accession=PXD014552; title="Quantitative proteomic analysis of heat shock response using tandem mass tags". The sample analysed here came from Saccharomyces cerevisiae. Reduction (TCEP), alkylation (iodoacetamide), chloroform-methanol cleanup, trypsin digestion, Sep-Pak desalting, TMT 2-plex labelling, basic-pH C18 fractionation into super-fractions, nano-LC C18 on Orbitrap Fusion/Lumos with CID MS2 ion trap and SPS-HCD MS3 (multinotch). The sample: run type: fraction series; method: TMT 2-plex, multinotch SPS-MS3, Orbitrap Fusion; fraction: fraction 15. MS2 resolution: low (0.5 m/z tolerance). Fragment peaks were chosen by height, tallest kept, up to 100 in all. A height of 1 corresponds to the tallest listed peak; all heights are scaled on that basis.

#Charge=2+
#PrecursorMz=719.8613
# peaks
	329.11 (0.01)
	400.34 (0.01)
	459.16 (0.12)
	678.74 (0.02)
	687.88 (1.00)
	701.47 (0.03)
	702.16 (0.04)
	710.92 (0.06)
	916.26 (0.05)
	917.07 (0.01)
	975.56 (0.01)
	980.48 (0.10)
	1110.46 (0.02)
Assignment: not identified